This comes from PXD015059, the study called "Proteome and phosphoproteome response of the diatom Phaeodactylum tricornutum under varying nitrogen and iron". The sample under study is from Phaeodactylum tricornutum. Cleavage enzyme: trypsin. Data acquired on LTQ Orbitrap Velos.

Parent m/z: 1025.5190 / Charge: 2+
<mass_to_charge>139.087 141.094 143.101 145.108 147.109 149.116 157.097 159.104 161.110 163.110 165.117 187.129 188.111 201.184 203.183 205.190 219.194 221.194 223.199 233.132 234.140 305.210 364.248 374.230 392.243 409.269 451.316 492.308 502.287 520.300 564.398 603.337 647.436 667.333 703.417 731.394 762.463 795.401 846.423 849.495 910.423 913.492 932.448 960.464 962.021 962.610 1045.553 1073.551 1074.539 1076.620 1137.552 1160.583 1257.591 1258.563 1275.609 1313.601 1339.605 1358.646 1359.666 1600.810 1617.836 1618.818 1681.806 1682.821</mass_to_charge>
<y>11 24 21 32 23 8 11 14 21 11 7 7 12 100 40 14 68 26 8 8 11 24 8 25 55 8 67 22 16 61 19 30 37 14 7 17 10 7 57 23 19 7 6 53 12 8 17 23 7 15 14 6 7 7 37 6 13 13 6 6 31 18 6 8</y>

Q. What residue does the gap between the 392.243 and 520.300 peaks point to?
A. The observed gap, 128.057, agrees with the residue mass of glutamine (Q), 128.059.

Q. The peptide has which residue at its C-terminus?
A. K, that is, lysine.

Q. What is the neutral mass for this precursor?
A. From (m/z − 1.00728) × 2 we get 2049.023 Da.

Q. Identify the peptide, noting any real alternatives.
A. [iTRAQ8plex]-SQM[Oxidation]QDNISDM[Oxidation]LK[iTRAQ8plex] [99%]

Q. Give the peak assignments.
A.
451.316  y1 +K[iTRAQ8plex]
564.398  y2 +L
913.492  y5 +SDM[Oxidation]
392.243  b1 +[iTRAQ8plex]-S
520.300  b2 +Q
667.333  b3 +M[Oxidation]
795.401  b4 +Q
910.423  b5 +D
1137.552  b7 +NI
1339.605  b9 +SD
647.436  y3-CH4SO
762.463  y4-CH4SO
849.495  y5-CH4SO
1076.620  y7-CH4SO
502.287  b2-H2O
603.337  b3-CH4SO
731.394  b4-CH4SO
846.423  b5-CH4SO
960.464  b6-CH4SO
1073.551  b7-CH4SO
1160.583  b8-CH4SO
1275.609  b9-CH4SO
364.248  a1
492.308  a2
305.210  tag ion

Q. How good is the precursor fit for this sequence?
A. From the calculated m/z, 1025.5239, an error of -4.8 ppm follows.

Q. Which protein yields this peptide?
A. V-SNARE coiled-coil homology domain-containing protein (PTTT1_LOCUS37370, A0A8J9X618), residues 81 to 92.